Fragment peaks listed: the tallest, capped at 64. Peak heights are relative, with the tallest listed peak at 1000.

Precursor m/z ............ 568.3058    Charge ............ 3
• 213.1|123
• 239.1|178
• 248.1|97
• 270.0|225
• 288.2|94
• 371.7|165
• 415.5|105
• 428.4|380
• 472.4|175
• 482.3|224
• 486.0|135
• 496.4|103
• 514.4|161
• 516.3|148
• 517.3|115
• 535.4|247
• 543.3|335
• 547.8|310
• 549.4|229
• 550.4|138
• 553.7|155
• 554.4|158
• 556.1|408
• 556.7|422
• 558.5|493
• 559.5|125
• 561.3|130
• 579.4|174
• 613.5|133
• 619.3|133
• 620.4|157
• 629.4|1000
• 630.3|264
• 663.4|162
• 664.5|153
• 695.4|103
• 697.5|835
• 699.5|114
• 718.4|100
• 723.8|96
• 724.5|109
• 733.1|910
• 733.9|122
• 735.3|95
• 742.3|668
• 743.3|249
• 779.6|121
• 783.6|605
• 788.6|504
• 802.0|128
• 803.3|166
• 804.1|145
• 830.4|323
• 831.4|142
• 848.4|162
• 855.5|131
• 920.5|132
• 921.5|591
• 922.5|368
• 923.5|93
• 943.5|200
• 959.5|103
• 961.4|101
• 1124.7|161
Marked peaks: {"239.1": "b2", "288.2": "y2", "428.4": "y6^2", "482.3": "y3", "486.0": "y7^2", "514.4": "y8^2", "561.3": "b6-H2O", "579.4": "b6", "613.5": "y10^2", "629.4": "y4", "630.3": "y4+i", "697.5": "y12^2", "699.5": "b13-H2O^2", "733.1": "y13^2", "742.3": "y5", "743.3": "y5+i", "783.6": "y14^2", "848.4": "b9", "855.5": "y6", "943.5": "b10-H2O", "961.4": "b10", "1124.7": "y9"}
Match: HTAPATPGDLLFH(cam)IR
Match confidence: likely
Other candidates: none found

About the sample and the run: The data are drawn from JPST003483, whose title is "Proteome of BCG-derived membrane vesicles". The material is from Mycobacterium tuberculosis variant bovis BCG. Sample details: strain: BCG; material: membrane vesicles; extract: SDS-PAGE in-gel tryptic digest. For digestion, trypsin was used. The measurements were made on LTQ Orbitrap Velos Pro. Fragment m/z values are accurate only to about 0.5.